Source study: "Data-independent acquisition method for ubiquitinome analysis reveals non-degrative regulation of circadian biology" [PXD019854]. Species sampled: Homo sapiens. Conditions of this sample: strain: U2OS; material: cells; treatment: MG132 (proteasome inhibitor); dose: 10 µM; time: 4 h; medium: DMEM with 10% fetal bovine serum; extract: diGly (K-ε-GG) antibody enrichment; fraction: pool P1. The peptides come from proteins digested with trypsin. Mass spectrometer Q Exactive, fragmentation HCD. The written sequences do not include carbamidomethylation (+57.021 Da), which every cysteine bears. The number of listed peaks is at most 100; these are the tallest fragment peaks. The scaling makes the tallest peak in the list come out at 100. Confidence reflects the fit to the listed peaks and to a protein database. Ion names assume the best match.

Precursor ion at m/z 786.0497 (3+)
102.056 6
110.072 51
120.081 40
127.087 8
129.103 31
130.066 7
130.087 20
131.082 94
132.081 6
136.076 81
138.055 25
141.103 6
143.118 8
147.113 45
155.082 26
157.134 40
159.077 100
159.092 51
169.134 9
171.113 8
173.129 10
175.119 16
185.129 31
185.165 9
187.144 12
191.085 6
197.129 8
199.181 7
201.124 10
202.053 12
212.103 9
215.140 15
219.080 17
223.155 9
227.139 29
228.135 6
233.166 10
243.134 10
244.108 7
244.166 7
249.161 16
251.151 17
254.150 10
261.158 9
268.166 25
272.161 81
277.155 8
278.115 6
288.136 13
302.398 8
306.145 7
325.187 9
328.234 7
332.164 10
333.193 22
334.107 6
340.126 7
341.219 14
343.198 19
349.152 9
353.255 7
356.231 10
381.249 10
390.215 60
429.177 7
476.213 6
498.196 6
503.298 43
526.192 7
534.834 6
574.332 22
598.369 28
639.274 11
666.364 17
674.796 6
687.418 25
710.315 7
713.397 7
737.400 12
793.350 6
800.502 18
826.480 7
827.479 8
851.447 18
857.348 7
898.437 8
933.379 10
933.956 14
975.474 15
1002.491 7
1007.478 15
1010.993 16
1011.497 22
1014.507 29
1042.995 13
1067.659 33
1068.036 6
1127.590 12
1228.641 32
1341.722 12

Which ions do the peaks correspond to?
H immonium 110.072
y1-H2O 129.103
y1-NH3 130.087
a2 131.082
Y immonium 136.076
int LG-CO 143.118
y1 147.113
int AL-CO 157.134
b2 159.077
W immonium 159.092
int LG 171.113
int AL 185.129
int LT-CO 187.144
int AM[+15.9949]-CO 191.085
int LT-H2O 197.129
int LT 215.140
int AM[+15.9949] 219.080
int HL-CO 223.155
int GW 244.108
a3 244.166
int IY-CO 249.161
int HL 251.151
b3-H2O 254.150
b3 272.161
int IY 277.155
int YN 278.115
b4-H2O 325.187
int LAM[+15.9949] 332.164
y2 333.193
int M[+15.9949]AD 334.107
int SDH 340.126
b4 343.198
int YNA 349.152
y3 390.215
y4 503.298
y5 666.364
y6 737.400
y7 851.447
y15²⁺ 898.437
y16²⁺ 933.956
y17-CH4SO²⁺ 975.474
y17²⁺ 1007.478
y18-CH4SO²⁺ 1010.993
y18-CH4SO²⁺ M+1 1011.497
y8 1014.507
y18²⁺ 1042.995
y9 1127.590
y10 1228.641
y11 1341.722

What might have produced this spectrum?
SALAM[+15.9949]ADSDHLTIYNAYLGWK (0.99)

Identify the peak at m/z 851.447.
The annotation at m/z 851.447 is y7, which stands for the last 7 residues (NAYLGWK), charge 1+.

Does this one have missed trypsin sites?
No missed cleavages.